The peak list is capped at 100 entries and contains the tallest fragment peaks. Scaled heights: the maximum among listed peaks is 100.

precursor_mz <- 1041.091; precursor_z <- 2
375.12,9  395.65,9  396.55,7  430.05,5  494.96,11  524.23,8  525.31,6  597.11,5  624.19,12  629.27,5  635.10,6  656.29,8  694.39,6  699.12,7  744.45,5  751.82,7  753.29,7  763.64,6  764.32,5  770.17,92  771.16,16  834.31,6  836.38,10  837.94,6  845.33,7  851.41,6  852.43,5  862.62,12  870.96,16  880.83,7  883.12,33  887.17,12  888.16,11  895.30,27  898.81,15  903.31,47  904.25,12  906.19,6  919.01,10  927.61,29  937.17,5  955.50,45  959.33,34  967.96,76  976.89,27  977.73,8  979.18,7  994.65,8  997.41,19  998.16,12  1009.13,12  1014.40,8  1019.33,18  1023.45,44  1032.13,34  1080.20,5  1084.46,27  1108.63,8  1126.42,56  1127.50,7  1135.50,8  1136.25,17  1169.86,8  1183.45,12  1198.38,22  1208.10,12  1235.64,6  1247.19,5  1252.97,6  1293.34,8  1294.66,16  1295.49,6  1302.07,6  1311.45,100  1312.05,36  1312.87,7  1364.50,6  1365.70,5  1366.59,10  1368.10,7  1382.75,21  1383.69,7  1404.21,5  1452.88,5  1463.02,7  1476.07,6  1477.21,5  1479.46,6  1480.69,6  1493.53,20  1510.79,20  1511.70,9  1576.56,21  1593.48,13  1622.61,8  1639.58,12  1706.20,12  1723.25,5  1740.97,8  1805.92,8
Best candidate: KVLTEQALNEGKPANIVEK (confident, 99%)
Monoisotopic mass: 2080.1528 Da | Bond coverage: 15 of 18 | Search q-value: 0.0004 | From protein: Elongation factor Ts (tsf, A0A2T5IK99) | Organism: Trichococcus patagoniensis | Observed mass: 2080.167 Da | Order taken from the database: K12-A14, E18-K19
Interpreted peaks: 375.12: y(3)+, 955.50: y(9)+, 1084.46: y(10)+, 1198.38: y(11)+, 1311.45: y(12)+, 1382.75: y(13)+, 1510.79: y(14)+, 1639.58: y(15)+, 1740.97: y(16)+, 870.96: y(16)++, 927.61: y(17)++, 976.89: y(18)++, 699.12: b(6)+, 883.12: b(8)+, 997.41: b(9)+, 1126.42: b(10)+, 1183.45: b(11)+, 1479.46: b(14)+, 1593.48: b(15)+, 1805.92: b(17)+, 903.31: b(17)++, 1364.50: y(13)-H2O+, 1622.61: y(15)-NH3+, 1576.56: b(15)-NH3+, 770.17: y(7)+ or b(7)+, 967.96: b(18)++ or y(18)-H2O++, 1294.66: b(12)-NH3+ or y(12)-NH3+, 1032.13: prec-H2O++, 1127.50: b(10)+ M+1, 1383.69: y(13)+ M+1, 1511.70: y(14)+ M+1

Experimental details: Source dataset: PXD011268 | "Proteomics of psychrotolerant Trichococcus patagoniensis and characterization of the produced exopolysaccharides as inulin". The sample analysed here came from Trichococcus patagoniensis. Recorded for this sample: strain: DSM 18806T; material: cells; treatment: growth at 30 °C; extract: French press lysate, in-gel tryptic digest; fraction: gel slice c. The digest was prepared with trypsin. Instrument: LTQ Orbitrap, CID. Expect fragment mass errors of up to 0.5 m/z.